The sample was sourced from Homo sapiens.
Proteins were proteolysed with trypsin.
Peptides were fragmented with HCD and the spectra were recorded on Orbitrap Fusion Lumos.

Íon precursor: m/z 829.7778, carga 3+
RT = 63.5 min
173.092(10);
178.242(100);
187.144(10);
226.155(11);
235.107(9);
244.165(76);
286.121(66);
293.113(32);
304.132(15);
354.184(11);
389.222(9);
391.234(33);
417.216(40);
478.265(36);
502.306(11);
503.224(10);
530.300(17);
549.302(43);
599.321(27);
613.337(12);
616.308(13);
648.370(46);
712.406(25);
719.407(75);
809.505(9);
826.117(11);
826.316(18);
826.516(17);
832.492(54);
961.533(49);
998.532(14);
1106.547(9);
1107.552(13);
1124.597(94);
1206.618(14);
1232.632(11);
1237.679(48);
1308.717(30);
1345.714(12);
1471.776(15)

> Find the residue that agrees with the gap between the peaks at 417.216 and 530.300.
Gap of 113.084 observed, consistent with residue mass 113.084 for leucine or isoleucine (L/I).

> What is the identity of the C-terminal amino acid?
K (lysine).

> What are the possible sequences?
ATMILTVGGTAYAIYELAVASFPK (0.99)

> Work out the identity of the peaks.
- b2, 173.092
- y2-H2O, 226.155
- internal AY, 235.107
- y2, 244.165
- b3-H2O, 286.121
- internal YE, 293.113
- b3, 304.132
- a4, 389.222
- y3, 391.234
- b4, 417.216
- y4, 478.265
- a5, 502.306
- b5, 530.300
- y5, 549.302
- b6-H2O, 613.337
- y6, 648.370
- b7-H2O, 712.406
- y7, 719.407
- y8, 832.492
- y9, 961.533
- b11-H2O, 998.532
- y10, 1124.597
- b13-H2O, 1232.632
- y11, 1237.679
- y12, 1308.717
- b14-H2O, 1345.714
- y13, 1471.776